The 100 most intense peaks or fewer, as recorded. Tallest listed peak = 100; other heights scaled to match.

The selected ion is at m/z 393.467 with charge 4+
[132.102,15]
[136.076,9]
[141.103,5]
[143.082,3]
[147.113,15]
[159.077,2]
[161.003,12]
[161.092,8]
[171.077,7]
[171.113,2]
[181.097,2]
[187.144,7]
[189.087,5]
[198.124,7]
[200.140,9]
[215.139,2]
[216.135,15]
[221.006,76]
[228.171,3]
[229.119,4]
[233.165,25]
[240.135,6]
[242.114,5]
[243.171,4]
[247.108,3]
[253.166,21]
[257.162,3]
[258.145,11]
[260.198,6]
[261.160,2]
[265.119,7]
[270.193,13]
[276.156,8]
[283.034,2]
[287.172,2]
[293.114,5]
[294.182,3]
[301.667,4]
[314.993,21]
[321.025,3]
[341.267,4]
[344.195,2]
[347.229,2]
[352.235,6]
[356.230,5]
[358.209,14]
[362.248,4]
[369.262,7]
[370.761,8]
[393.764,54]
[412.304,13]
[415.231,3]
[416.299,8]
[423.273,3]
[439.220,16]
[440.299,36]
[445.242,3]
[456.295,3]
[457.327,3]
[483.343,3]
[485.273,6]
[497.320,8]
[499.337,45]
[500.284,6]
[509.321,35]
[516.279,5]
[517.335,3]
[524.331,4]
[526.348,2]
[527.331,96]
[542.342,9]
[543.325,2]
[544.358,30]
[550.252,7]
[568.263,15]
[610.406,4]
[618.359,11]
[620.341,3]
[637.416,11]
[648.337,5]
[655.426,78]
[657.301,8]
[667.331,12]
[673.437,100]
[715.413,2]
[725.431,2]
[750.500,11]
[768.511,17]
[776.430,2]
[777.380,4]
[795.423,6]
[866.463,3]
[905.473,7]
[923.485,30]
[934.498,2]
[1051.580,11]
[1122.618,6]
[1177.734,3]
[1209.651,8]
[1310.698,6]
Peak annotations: 147.113 = y_1 +K, 276.156 = y_2 +E, 439.220 = y_3 +Y, 568.263 = y_4 +E, 667.331 = y_5 +V, 795.423 = y_6 +K, 866.463 = y_7 +A, 923.485 = y_8 +G, 1051.580 = y_9 +K, 1122.618 = y_10 +A, 1209.651 = y_11 +S, 1310.698 = y_12 +T, 261.160 = b_2 +FI, 776.430 = b_8, 258.145 = y_2-H2O, 550.252 = y_4-H2O, 905.473 = y_8-H2O, 344.195 = b_3-H2O, 233.165 = a_2, 136.076 = immonium Y
Best hit: FITSAKGAKVEYEK
ID confidence: firm, 99%
Chemical formula: C72H115N17O22 | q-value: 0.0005 | Protein match: Chaperonin homolog Hsp-60, mitochondrial (hsp-60, P50140) | Precursor neutral mass: 1569.839 Da | Order not fixed by the main ion series: F1-I2

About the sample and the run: Taxon: Caenorhabditis elegans. Sample details: strain: syp-4::ha(ie29); gfp::cosa-1(meIs8); genotype: HA-tagged SYP-4, GFP-tagged COSA-1; material: meiotic nuclei from germline; time: young adult (48 hours after L1); medium: peptone-enriched nematode growth medium with E. coli OP50; treatment: bait: anti-HA antibody (SYP-4::HA); extract: anti-HA immunoprecipitation, in-gel digestion. The protein sample was treated with chymotrypsin for digestion.